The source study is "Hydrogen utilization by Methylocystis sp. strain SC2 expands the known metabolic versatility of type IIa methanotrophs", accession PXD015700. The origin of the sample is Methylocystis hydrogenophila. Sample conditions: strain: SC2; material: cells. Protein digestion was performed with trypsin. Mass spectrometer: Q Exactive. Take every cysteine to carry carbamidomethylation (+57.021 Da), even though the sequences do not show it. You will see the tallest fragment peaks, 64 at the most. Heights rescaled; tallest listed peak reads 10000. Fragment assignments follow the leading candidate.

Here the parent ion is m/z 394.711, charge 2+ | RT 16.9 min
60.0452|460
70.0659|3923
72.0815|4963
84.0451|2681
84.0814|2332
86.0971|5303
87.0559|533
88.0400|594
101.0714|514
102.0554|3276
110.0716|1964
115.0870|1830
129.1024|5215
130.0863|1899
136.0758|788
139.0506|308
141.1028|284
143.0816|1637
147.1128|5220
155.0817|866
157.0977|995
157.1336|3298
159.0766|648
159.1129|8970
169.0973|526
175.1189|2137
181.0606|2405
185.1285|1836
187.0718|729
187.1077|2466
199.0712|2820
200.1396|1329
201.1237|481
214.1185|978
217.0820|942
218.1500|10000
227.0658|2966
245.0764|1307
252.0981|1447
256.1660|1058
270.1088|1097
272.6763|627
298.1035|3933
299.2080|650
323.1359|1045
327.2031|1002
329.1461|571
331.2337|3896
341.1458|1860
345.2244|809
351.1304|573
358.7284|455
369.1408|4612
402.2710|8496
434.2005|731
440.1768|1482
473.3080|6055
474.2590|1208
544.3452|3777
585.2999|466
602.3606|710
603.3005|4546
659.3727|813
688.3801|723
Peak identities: 147.11 y(1) +K, 218.15 y(2) +A, 331.23 y(3) +I, 402.27 y(4) +A, 473.31 y(5) +A, 544.35 y(6) +A, 272.68 y(6)^2, 659.37 y(7) +D, 245.08 b(2) +ED, 129.10 y(1)-H2O, 130.09 y(1)-NH3, 200.14 y(2)-H2O, 201.12 y(2)-NH3, 227.07 b(2)-H2O, 298.10 b(3)-H2O, 369.14 b(4)-H2O, 440.18 b(5)-H2O, 102.06 a(1), 217.08 a(2), 115.09 AA-CO internal, 143.08 AA internal, 157.13 AI-CO internal, 159.08 DA-CO internal, 185.13 AI internal, 187.07 DA internal, 214.12 AAA internal, 256.17 AAI internal, 327.20 AAAI internal, 329.15 DAAA internal, 84.05 imm. E-H2O, 84.08 imm. K-NH3, 86.10 imm. L/I, 88.04 imm. D
Rank 1: EDAAAIAK (99%)
Elemental formula: C33H57N9O13 | Explained intensity: 64% | Cleavages seen: 7 of 7 | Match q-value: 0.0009 | Neutral mass: 787.407 Da